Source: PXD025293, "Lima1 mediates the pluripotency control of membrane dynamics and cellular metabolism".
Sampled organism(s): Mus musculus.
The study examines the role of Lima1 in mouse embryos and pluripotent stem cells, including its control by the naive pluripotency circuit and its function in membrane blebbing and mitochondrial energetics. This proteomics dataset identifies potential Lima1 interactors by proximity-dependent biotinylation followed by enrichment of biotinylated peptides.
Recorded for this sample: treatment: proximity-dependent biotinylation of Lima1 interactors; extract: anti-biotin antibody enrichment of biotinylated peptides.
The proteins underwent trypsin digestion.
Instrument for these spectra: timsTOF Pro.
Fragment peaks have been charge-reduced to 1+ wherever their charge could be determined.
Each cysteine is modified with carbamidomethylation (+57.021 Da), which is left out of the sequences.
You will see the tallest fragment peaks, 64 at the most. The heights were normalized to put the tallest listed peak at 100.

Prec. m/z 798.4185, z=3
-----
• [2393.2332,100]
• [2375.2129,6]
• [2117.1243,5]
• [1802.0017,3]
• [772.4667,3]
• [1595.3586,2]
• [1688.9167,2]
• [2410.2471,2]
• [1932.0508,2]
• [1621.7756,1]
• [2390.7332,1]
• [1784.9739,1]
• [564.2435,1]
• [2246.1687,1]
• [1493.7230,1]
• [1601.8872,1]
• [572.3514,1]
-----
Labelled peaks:
572.3514	y(5)
772.4667	y(7) +SL
1601.8872	y(14)
1688.9167	y(15) +S
1802.0017	y(16) +L
2117.1243	y(19) +N[Ammonia-loss]AF
2246.1687	y(20) +E
1493.7230	b(13)
1621.7756	b(14) +Q
1784.9739	y(16)-NH3
1932.0508	y(17)-NH3
2393.2332	precursor
First choice: FEN[Ammonia-loss]AFLSHVISQHQSLLGNIR
Estimated confidence: 35%
Lower-ranked matches: n/a